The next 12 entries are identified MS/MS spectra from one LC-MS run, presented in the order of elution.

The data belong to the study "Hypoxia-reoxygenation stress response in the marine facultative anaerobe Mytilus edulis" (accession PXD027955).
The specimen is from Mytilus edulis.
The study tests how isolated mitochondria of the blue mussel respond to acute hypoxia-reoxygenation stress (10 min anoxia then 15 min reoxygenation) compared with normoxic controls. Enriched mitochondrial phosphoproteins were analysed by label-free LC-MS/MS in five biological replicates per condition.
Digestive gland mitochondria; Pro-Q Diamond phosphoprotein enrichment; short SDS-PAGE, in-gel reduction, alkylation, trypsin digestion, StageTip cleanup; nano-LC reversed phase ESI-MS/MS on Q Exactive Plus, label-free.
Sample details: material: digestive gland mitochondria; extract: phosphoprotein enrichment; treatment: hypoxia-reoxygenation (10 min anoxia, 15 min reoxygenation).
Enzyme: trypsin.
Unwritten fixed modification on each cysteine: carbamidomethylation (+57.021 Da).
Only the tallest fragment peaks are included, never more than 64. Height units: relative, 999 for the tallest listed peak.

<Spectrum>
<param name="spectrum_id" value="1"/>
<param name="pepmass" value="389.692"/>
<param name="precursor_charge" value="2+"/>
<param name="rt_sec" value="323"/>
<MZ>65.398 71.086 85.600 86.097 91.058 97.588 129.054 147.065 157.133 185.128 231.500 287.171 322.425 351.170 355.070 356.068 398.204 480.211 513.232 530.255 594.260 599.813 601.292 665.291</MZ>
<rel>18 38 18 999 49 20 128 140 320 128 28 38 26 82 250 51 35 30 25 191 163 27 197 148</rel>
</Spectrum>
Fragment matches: y3 +GM(+15.99)K = 351.170; y4 +E = 480.211; y5 +N = 594.260; y6 +A = 665.291; b2 +LA = 185.128; y3-64 = 287.171; y5-64 = 530.255; y6-64 = 601.292; a2 = 157.133; imm. L/I = 86.097
Proposed peptides:
1. LANEGM(+15.99)K	99%
Cleavages seen: 4 of 6
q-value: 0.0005

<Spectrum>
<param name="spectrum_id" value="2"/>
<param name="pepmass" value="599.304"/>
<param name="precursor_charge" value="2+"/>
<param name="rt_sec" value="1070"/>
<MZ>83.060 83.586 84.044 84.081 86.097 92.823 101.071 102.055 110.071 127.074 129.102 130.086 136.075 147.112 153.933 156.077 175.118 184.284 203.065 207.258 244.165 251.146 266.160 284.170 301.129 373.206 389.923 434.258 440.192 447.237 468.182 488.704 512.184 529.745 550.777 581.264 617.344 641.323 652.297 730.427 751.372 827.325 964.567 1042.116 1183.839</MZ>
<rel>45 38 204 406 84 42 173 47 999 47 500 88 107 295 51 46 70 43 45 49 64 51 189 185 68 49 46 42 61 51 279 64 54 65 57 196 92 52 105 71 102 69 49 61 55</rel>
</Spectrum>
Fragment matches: y1 +K = 147.112; y2 +H = 284.170; y3 +Y = 447.237; y5 +AV = 617.344; y6 +I = 730.427; b2 +DS = 203.065; b4 +QH = 468.182; b5 +I = 581.264; b6 +A = 652.297; b7 +V = 751.372; y1-18 = 129.102; y1-17 = 130.086; y2-18 = 266.160; internal YH = 301.129; imm. Q-17 = 84.044; imm. K-17 = 84.081; imm. L/I = 86.097; imm. Q = 101.071; imm. H = 110.071; imm. Y = 136.075
Proposed peptides:
1. DSQHIAVYHK	99%
Cleavages seen: 7 of 9
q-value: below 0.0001
Organism: Mytilus edulis

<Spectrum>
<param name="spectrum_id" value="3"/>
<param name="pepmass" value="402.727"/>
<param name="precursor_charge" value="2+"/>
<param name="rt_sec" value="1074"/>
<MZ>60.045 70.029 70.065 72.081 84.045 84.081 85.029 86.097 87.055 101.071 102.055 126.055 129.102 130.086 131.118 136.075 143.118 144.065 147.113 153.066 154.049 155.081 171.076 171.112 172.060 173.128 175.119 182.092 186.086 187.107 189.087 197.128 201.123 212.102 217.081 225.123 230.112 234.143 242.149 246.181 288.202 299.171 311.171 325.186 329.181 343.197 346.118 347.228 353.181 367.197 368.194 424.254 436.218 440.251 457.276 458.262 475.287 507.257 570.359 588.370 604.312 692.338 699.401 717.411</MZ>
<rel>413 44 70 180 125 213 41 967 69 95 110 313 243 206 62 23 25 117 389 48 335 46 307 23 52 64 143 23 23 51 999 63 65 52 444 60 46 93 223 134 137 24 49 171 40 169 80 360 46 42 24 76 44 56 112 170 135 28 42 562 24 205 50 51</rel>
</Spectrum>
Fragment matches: y1 +K = 147.113; y2 +V = 246.181; y3 +T = 347.228; y4 +Q = 475.287; y5 +L = 588.370; y6 +E = 717.411; b2 +SE = 217.081; y1-18 = 129.102; y1-17 = 130.086; y4-18 = 457.276; y4-17 = 458.262; y5-18 = 570.359; y6-18 = 699.401; a1 = 60.045; a2 = 189.087; internal TV-28 = 173.128; internal TV = 201.123; internal QT-18 = 212.102; internal QT = 230.112; internal LQ = 242.149; internal QTV-18 = 311.171; internal LQT-18 = 325.186; internal QTV = 329.181; internal LQT = 343.197; imm. V = 72.081; imm. E-18 = 84.045; imm. K-17 = 84.081; imm. L/I = 86.097; imm. Q = 101.071; imm. E = 102.055
Proposed peptides:
1. SELQTVK	99%
Cleavages seen: 6 of 6
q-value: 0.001
Organism: Mytilus edulis

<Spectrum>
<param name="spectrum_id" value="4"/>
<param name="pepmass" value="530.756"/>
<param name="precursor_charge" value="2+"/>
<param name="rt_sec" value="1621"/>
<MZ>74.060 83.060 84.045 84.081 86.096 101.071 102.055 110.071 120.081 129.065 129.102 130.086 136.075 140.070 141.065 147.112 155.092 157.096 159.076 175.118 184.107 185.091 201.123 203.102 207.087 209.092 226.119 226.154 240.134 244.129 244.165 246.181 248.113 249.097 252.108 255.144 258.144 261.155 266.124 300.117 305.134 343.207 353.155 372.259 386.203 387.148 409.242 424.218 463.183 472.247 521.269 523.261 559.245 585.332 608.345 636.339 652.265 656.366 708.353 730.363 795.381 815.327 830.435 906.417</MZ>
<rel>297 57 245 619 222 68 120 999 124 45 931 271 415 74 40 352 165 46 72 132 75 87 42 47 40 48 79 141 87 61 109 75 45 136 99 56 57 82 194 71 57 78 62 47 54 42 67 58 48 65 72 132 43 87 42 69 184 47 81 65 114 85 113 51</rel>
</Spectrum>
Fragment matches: y1 +K = 147.112; y2 +V = 246.181; y3 +Y = 409.242; y6 +PSD = 708.353; y7 +S = 795.381; b2 +HQ = 266.124; b3 +S = 353.155; b6 +PSD = 652.265; b7 +Y = 815.327; y1-18 = 129.102; y1-17 = 130.086; y8-17 = 906.417; b2-18 = 248.113; b2-17 = 249.097; internal PSD = 300.117; internal SPSD = 387.148; internal PSDY = 463.183; imm. Q-17 = 84.045; imm. K-17 = 84.081; imm. Q = 101.071; imm. H = 110.071; imm. Y = 136.075
Proposed peptides:
1. HQSPSDYVK	99%
Cleavages seen: 5 of 8
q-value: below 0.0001
Organism: Mytilus edulis

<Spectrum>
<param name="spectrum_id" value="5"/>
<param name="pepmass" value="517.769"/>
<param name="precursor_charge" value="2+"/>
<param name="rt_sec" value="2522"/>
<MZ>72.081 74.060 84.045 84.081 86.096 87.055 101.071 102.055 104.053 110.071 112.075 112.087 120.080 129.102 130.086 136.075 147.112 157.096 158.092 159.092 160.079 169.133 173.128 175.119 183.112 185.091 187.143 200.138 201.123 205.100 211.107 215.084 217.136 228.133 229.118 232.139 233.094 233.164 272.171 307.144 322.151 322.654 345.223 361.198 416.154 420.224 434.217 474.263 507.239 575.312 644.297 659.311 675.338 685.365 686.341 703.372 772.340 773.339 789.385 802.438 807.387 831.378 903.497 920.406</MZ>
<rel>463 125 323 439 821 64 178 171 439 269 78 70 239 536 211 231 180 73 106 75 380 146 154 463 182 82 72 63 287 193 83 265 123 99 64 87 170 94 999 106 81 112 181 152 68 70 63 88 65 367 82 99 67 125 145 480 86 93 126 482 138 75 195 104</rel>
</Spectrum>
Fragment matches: y1 +R = 175.119; y3 +GI = 345.223; y4 +E = 474.263; y5 +T = 575.312; y6 +Q = 703.372; y7 +V = 802.438; b2 +MT = 233.094; y1-17 = 158.092; y6-18 = 685.365; y6-17 = 686.341; b2-18 = 215.084; a2 = 205.100; imm. V = 72.081; imm. T = 74.060; imm. E-18 = 84.045; imm. L/I = 86.096; imm. Q = 101.071; imm. E = 102.055; imm. M = 104.053; imm. R-17 = 112.087
Proposed peptides:
1. MTVQTEGIR	99%
Cleavages seen: 6 of 8
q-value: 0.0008

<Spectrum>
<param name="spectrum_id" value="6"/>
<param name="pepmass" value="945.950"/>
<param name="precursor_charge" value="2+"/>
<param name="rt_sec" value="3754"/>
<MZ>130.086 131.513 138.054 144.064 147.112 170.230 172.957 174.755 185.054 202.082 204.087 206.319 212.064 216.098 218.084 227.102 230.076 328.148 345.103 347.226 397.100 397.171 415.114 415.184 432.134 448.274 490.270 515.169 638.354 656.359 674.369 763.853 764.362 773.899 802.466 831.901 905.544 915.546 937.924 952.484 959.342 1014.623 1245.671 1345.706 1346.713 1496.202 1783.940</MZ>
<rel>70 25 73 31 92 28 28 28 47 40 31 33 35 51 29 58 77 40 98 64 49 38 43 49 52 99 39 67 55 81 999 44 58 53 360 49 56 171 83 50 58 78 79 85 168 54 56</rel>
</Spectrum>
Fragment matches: y1 +K = 147.112; y3 +SI = 347.226; y4 +T = 448.274; y6 +PE = 674.369; y7 +K = 802.466; y8 +I = 915.546; y9 +V = 1014.623; y12 +TDD = 1345.706; y14^2+ +SN = 773.899; b2 +DN = 230.076; b3 +D = 345.103; b4 +S = 432.134; y1-17 = 130.086; y6-18 = 656.359; b2-18 = 212.064; a2 = 202.082; internal NT = 216.098; internal PE = 227.102; internal PET = 328.148
Proposed peptides:
1. DNDSNTDDVIKPETSIK	99%
Cleavages seen: 11 of 16
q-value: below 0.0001
Organism: Mytilus edulis

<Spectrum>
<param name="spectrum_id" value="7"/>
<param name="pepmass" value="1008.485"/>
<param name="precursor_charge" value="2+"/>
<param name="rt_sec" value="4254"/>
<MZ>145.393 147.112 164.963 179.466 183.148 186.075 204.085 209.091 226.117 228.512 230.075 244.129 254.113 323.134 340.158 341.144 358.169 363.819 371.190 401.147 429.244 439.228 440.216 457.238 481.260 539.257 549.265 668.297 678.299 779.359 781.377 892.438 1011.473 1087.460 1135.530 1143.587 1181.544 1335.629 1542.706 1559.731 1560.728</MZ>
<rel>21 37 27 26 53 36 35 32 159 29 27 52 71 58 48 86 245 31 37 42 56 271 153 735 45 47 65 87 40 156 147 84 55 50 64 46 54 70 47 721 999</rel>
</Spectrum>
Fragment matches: y1 +K = 147.112; y4 +WSE = 549.265; y5 +E = 678.299; y6 +T = 779.359; y7 +I = 892.438; y9 +NE = 1135.530; y13 = 1559.731; b2 +ND = 230.075; b3 +K = 358.169; b4 +V = 457.238; y13-17 = 1542.706; b3-18 = 340.158; b3-17 = 341.144; b4-18 = 439.228; b4-17 = 440.216; a4 = 429.244; internal PQ = 226.117; internal DK = 244.129; internal PQAQN = 539.257; internal PQAQNE = 668.297; y13 isotope = 1560.728
Proposed peptides:
1. NDKVPQAQNEITEWSEK	99%
Cleavages seen: 9 of 16
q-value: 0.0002
Organism: Mytilus edulis

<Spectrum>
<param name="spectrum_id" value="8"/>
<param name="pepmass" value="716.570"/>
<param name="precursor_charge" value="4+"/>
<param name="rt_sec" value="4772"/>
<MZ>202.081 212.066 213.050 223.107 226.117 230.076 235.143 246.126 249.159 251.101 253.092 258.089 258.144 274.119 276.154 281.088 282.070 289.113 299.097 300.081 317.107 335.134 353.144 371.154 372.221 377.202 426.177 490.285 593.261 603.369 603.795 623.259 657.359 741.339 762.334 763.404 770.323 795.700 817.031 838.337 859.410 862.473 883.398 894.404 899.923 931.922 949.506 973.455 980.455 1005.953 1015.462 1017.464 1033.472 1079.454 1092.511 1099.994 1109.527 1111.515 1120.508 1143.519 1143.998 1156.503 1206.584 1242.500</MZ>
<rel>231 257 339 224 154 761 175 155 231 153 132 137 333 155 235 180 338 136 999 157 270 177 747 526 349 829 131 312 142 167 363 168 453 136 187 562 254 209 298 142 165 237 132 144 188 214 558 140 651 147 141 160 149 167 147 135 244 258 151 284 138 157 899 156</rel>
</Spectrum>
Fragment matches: y2 +EK = 276.154; y3 +T = 377.202; y4 +I = 490.285; y5 +L = 603.369; y6 +C = 763.404; y7 +V = 862.473; y8 +S = 949.506; y9 +C = 1109.527; y10 +P = 1206.584; y10^2+ = 603.795; y15^2+ = 931.922; y19^3+ = 762.334; b2 +DN = 230.076; b3 +S = 317.107; y2-18 = 258.144; y9-17 = 1092.511; y15-64^2+ = 899.923; b2-18 = 212.066; b2-17 = 213.050; b3-18 = 299.097; b3-17 = 300.081; a2 = 202.081; a3 = 289.113; internal YS-28 = 223.107; internal CL-28 = 246.126; internal YS = 251.101; internal HD = 253.092; internal PC = 258.089; internal CL = 274.119
Proposed peptides:
1. DNSVYSTSFHDKEM(+15.99)PCSVCLITEK	99%
Cleavages seen: 13 of 23
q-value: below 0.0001

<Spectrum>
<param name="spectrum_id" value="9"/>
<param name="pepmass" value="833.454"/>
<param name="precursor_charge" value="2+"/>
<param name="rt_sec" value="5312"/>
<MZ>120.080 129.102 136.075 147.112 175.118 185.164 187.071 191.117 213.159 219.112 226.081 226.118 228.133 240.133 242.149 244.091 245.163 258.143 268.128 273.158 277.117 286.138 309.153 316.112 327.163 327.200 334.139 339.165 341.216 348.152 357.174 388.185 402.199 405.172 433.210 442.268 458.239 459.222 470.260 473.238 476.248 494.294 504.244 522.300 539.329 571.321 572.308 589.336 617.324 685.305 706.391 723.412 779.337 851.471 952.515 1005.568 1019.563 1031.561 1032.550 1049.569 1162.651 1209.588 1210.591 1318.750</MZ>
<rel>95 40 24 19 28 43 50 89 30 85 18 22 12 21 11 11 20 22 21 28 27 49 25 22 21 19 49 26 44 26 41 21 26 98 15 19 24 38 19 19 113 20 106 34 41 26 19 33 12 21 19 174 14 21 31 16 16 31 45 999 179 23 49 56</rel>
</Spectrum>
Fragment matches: y1 +R = 175.118; y5 = 539.329; y7 +PS = 723.412; y8 +Q = 851.471; y9 +T = 952.515; y10 +P = 1049.569; y11 +I = 1162.651; y13 +GV = 1318.750; b2 +AF = 219.112; b3 +E = 348.152; b4 +G = 405.172; b5 +V = 504.244; b6 +I = 617.324; y5-17 = 522.300; y7-17 = 706.391; y10-18 = 1031.561; y10-17 = 1032.550; a2 = 191.117; a5 = 476.248; a6 = 589.336; internal VI-28 = 185.164; internal EG = 187.071; internal VI = 213.159; internal QP = 226.118; internal EGV-18 = 268.128; internal FE = 277.117; internal EGV = 286.138; internal PTQ-18 = 309.153; internal PTQ = 327.163; internal FEG = 334.139; internal PSPG = 339.165; imm. F = 120.080
Proposed peptides:
1. AFEGVIPTQPSPGPIR	99%
Cleavages seen: 10 of 15
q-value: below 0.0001
Organism: Mytilus edulis

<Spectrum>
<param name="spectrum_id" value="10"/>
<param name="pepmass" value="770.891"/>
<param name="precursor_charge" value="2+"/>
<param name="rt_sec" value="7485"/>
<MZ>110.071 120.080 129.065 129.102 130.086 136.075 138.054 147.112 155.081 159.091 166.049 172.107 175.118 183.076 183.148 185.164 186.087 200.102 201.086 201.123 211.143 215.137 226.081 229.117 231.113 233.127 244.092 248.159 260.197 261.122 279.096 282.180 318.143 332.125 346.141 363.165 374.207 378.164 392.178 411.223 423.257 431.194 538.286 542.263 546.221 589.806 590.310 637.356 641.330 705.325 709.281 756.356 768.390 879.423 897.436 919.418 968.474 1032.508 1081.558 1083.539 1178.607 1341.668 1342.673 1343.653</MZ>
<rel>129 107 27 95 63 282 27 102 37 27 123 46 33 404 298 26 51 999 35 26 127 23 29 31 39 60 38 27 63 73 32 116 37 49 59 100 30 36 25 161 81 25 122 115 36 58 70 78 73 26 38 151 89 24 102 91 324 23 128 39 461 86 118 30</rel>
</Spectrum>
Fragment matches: y1 +K = 147.112; y2 +L = 260.197; y3 +Y = 423.257; y4 +D = 538.286; y5 +V = 637.356; y6 +M = 768.390; y7 +E = 897.436; y8 +A = 968.474; y9 +I = 1081.558; y10 +P = 1178.607; y10^2+ = 589.806; y11 +Y = 1341.668; b2 +AQ = 200.102; b3 +Y = 363.165; y1-18 = 129.102; y1-17 = 130.086; y7-18 = 879.423; b2-17 = 183.076; b3-17 = 346.141; b7-17 = 756.356; a2 = 172.107; internal PI-28 = 183.148; internal AE = 201.086; internal PI = 211.143; internal YP-28 = 233.127; internal YP = 261.122; internal DY = 279.096; internal PIA = 282.180; internal AEM = 332.125; internal YPI = 374.207; internal VDY = 378.164; internal DYL = 392.178; internal PIAE = 411.223; internal AEMV = 431.194; internal PIAEM = 542.263; internal PIAEMV = 641.330; imm. Y = 136.075; y10^2+ isotope = 590.310; y11 isotope = 1342.673
Proposed peptides:
1. AQYPIAEMVDYLK	99%
Cleavages seen: 11 of 12
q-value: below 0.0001
Organism: Mytilus edulis

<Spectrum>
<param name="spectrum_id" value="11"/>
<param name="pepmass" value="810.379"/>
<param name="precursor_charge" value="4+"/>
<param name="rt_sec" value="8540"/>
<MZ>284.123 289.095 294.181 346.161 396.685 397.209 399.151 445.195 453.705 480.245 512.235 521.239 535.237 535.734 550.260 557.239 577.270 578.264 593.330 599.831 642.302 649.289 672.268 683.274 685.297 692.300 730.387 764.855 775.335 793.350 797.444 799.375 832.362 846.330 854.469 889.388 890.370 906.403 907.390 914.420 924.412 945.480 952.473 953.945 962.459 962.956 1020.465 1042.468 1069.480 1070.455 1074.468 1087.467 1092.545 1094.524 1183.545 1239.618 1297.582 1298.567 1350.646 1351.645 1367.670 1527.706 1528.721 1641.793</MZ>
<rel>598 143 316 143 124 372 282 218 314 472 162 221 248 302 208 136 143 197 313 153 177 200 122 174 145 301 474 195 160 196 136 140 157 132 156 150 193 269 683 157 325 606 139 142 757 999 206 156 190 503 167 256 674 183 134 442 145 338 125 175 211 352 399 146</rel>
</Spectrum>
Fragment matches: y2 +FK = 294.181; y4 +GE = 480.245; y5 +L = 593.330; y6 +H = 730.387; y8 +SQ = 945.480; y9 +F = 1092.545; y10 +F = 1239.618; y11 +Q = 1367.670; y12 +C = 1527.706; y16^2+ = 962.459; b8 = 924.412; b9 +Y = 1087.467; y11-17 = 1350.646; y16-17^2+ = 953.945; b5-18 = 577.270; b5-17 = 578.264; b6-17 = 692.300; b6-18^2+ = 346.161; b7-17 = 793.350; b7-18^2+ = 396.685; b8-18 = 906.403; b8-17 = 907.390; b8-18^2+ = 453.705; b9-18 = 1069.480; b9-17 = 1070.455; b9-18^2+ = 535.237; b9-17^2+ = 535.734; b10-17 = 1183.545; b11-18 = 1297.582; b11-17 = 1298.567; b11-18^2+ = 649.289; internal PGE = 284.123; internal CQ = 289.095; internal PGEL = 397.209; internal DPGE = 399.151; internal PGELC = 557.239; internal PGELCQ = 685.297; y16^2+ isotope = 962.956; y11-17 isotope = 1351.645; y12 isotope = 1528.721
Proposed peptides:
1. QIDTHNTNYIDPGELCQFFSQHLGEFK	90%
Cleavages seen: 12 of 26
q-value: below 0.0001
Organism: Mytilus edulis

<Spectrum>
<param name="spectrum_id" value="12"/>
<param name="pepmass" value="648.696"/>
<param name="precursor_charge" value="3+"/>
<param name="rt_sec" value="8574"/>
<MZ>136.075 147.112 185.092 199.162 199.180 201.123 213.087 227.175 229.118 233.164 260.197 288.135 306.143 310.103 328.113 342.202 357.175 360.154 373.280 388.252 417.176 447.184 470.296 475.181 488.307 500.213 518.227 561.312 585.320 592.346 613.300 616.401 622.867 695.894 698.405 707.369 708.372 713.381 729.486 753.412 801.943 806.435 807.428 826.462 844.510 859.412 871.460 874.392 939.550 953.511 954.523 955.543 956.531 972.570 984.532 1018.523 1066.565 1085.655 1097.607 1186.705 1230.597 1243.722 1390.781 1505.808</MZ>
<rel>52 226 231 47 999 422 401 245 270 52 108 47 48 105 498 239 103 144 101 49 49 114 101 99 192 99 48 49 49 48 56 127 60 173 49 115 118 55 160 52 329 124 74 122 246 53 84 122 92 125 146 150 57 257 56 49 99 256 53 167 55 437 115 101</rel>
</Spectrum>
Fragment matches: y1 +K = 147.112; y2 +I = 260.197; y3 +L = 373.280; y4 +D = 488.307; y5 +K = 616.401; y6 +L = 729.486; y7 +D = 844.510; y8 +Q = 972.570; y9 +L = 1085.655; y10 +T = 1186.705; y11 +G = 1243.722; y12 +F = 1390.781; y12^2+ = 695.894; y13 +D = 1505.808; y13^2+ = 753.412; y14^2+ +P = 801.943; b2 +LI = 227.175; b3 +D = 342.202; b8 = 859.412; y4-18 = 470.296; y8-17 = 955.543; a2 = 199.180; internal DP-28 = 185.092; internal ID-28 = 201.123; internal DP = 213.087; internal ID = 229.118; internal FGT-18 = 288.135; internal FGT = 306.143; internal DPD = 328.113; internal LQD = 357.175; internal PDF = 360.154; internal PDFG = 417.176; internal DPDF = 475.181
Proposed peptides:
1. LIDPDFGTLQDLKDLIK	99%
Cleavages seen: 15 of 16
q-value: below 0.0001
Organism: Mytilus edulis